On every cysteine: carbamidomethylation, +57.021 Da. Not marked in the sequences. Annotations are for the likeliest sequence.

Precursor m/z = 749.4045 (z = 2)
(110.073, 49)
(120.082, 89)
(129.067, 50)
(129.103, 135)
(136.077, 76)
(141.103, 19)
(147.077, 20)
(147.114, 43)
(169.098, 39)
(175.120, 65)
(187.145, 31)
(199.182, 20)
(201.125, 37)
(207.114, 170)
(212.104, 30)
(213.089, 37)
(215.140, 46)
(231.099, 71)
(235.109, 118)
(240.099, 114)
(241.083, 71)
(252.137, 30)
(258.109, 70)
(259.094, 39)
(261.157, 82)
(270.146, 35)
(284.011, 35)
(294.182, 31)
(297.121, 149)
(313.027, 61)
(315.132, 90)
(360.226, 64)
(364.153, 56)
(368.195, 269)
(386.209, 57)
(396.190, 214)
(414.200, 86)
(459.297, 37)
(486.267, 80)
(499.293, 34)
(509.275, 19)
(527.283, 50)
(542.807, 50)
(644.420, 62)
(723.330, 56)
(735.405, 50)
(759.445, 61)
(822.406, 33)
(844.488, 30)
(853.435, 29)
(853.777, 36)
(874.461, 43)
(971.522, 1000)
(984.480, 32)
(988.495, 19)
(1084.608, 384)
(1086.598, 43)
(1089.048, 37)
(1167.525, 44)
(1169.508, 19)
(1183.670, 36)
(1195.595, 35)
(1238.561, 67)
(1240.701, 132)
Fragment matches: 175.120 = y1 +R; 644.420 = y6; 759.445 = y7 +D; 874.461 = y8 +D; 971.522 = y9 +P; 486.267 = y9++; 1084.608 = y10 +L; 542.807 = y10++; 1183.670 = y11 +V; 1240.701 = y12 +G; 258.109 = b2 +EQ; 315.132 = b3 +G; 414.200 = b4 +V; 527.283 = b5 +L; 240.099 = b2-H2O; 241.083 = b2-NH3; 297.121 = b3-H2O; 396.190 = b4-H2O; 509.275 = b5-H2O; 386.209 = a4; 499.293 = a5; 201.125 = int LS; 213.089 = int PD
Candidates, best first: {"EQGVLPDDLSGVIR": "very strong, 99%"}
Mods: none
Calculated mass: 1496.7835 Da
Source protein: Guanine nucleotide-binding protein G(i) subunit alpha-2 (GNAI2, P04899)
Location: 116-129
Protein's organism: Homo sapiens
Precursor neutral mass: 1496.794 Da
Residues whose order the peaks leave open: E1-Q2, L9-I13

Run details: Sample species: Homo sapiens. Fragmentation technique: HCD.